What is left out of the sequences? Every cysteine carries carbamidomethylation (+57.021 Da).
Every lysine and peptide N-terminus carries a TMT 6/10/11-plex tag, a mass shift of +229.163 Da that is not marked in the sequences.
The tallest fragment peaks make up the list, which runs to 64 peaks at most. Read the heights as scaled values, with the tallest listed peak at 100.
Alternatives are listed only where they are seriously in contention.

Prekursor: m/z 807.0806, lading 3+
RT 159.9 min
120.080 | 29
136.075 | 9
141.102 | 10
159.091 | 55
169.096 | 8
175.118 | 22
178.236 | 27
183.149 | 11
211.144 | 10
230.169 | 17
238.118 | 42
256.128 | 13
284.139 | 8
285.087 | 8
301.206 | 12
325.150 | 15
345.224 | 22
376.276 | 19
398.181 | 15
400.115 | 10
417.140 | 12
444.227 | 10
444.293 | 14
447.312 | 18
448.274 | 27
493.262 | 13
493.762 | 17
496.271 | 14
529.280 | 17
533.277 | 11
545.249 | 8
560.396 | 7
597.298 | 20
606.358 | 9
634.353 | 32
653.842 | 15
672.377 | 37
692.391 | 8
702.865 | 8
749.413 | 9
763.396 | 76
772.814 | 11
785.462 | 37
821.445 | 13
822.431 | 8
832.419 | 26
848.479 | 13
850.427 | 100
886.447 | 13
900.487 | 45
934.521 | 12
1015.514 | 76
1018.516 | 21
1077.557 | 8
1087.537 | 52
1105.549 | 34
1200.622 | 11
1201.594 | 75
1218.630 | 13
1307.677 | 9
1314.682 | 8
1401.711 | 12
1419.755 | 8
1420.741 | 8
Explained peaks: 120.080 is imm F, 141.102 is PA-CO internal, 159.091 is imm W, 169.096 is PA internal, 175.118 is y1, 230.169 is cleaved tag, 238.118 is SPA-H2O internal, 256.128 is SPA internal, 301.206 is b1, 345.224 is y3, 417.140 is WDD internal, 444.293 is y4, 448.274 is b2, 606.358 is a3, 634.353 is b3, 672.377 is y6, 763.396 is b4, 785.462 is y7, 822.431 is a5, 832.419 is b5-H2O, 850.427 is b5, 900.487 is y8, 1015.514 is y9, 1018.516 is b7, 1077.557 is a8, 1087.537 is b8-H2O, 1105.549 is b8, 1200.622 is b9-H2O, 1201.594 is y10, 1218.630 is b9, 1314.682 is y11, 1401.711 is y12
Suggested sequence: AFWESPASIWDDINNVGLR (99%)
Formula: C108[13C]4H164N27[15N]O32
Theoretical neutral mass: 2418.2171 Da
Protein: Dehydrogenase/reductase 1 (DHRS1, A0ABI8A5J3)
Location: 107-125
Measured neutral mass: 2418.220 Da
Stretches of unproven order: P6-A7, G17-L18

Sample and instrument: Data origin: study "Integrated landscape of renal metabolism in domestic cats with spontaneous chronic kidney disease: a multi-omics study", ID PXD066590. Organism of origin: Felis catus. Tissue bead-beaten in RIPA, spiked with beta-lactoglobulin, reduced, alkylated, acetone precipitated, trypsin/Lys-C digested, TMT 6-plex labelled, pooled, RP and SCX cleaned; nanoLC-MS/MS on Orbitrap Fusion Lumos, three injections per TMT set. Recorded for this sample: material: kidney cortex. Proteolysis was carried out with trypsin. Instrument used: Orbitrap Fusion Lumos.